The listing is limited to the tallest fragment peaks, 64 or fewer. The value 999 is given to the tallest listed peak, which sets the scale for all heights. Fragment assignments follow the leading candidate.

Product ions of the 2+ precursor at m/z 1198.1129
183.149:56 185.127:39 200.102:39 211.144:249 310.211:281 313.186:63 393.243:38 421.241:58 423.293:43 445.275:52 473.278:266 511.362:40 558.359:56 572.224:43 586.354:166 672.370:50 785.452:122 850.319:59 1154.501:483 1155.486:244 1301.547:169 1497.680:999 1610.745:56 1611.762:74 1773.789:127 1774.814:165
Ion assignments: 1154.50 = y11, 1301.55 = y12 +F, 1497.68 = y14 +PV, 1610.75 = y15 +I, 185.13 = b2 +IA, 313.19 = b3 +Q, 785.45 = b7, 183.15 = int. PL-28, 200.10 = int. AQ, 211.14 = int. PL, 310.21 = int. PLV, 586.35 = int. PLVYI, 1611.76 = y15 13C
What it could be:
1. IAQPLVYIPVFPGSNSEYDSAK	high
Elemental formula: C111H167N25O34; Calculated mass: 2394.2107 Da; Mass error: +0.2 ppm; Explained intensity: 69%; From protein: Phosphoribosylformylglycinamidine synthase (IGS65_007835, A0AAX1K1G7); Taxon: Streptococcus mutans

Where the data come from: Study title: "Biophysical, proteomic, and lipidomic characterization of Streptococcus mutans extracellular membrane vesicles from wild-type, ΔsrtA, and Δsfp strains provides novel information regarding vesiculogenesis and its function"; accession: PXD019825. The sample was obtained from Streptococcus mutans serotype C. The sample: material: cytoplasmic membrane; medium: Terleckyj defined medium; genotype: srtA deletion. Digestion of the proteins employed trypsin. Recorded on Q Exactive HF.